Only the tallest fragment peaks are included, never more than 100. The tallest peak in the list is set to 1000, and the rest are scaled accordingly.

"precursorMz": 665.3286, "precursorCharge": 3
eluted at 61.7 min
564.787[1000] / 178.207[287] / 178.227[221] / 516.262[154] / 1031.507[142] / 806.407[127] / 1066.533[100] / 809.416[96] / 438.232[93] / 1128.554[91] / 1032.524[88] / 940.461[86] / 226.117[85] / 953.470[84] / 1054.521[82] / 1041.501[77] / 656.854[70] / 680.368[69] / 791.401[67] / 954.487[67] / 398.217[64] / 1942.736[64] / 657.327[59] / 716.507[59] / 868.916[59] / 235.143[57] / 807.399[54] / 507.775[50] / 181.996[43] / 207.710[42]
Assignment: FLHPEVTETMEK[GG]GFSK
ID confidence: 90%
Modifications: a diglycine remnant of ubiquitin on K12
Elemental formula: C89H136N22O28S
Share of listed intensity explained: 23%
Backbone bonds with an ion: 6 of 15
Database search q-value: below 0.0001
Residues whose order the peaks leave open: F1-H3, P4-E8, G13-K16
Interpreted peaks:
* 398.217 = b3+
* 438.232 = y4+
* 680.368 = y5+
* 791.401 = y6-H2O+
* 806.407 = b7-H2O+
* 809.416 = y6+
* 940.461 = y7+
* 953.470 = b8+
* 1041.501 = y8+
* 1054.521 = b9+

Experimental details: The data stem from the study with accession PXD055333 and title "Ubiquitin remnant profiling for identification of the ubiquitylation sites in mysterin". Species of origin: Homo sapiens. Conditions of this sample: strain: HEK293T; material: cells; genotype: mysterin ATPase mutant (K2426A/K2775A) overexpression; extract: K-ε-GG ubiquitin remnant peptide enrichment. Protease: trypsin. Which instrument and fragmentation? Orbitrap Fusion Lumos and HCD.